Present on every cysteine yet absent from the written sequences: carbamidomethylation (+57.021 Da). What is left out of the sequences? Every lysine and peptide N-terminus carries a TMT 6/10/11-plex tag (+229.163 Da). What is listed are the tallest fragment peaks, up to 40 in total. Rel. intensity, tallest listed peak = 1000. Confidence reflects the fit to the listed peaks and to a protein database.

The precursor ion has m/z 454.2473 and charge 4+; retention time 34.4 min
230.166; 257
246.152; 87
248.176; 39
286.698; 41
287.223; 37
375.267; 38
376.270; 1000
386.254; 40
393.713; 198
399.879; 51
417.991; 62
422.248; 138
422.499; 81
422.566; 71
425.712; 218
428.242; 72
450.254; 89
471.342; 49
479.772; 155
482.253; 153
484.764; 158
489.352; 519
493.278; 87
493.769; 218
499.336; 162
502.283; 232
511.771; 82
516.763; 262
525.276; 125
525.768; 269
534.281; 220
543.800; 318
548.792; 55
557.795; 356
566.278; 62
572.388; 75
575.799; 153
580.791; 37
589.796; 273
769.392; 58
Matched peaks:
376.270 y1 +K
489.352 y2 +L
425.712 b5^2
482.253 b6^2 +L
525.768 b7^2 +S
589.796 b8^2 +Q
471.342 y2-H2O
572.388 y3-CH4SO
516.763 b7-H2O^2
580.791 b8-H2O^2
230.166 tag ion
Ranked matches:
#1 TTM(+15.99)RDLSQM(+15.99)LK	very high
Explained intensity: 47%
Bond coverage: 6 of 10
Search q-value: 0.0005
Protein match: Syntaxin-binding protein 1 (Stxbp1, O08599)
Precursor neutral mass: 1812.960 Da

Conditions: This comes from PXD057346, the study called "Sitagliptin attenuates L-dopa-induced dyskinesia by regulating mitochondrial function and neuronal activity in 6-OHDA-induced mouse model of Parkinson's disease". The material is from Mus musculus. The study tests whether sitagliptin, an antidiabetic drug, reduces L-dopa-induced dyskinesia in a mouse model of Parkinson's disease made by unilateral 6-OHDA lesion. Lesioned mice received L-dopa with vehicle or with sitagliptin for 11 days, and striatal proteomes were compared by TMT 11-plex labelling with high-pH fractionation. Conditions of this sample: run type: fraction series; material: striatum; mixed conditions: vehicle + L-dopa and sitagliptin + L-dopa; fraction: fraction 01. Protease used: trypsin. Data were collected with HCD fragmentation on Orbitrap Exploris 240.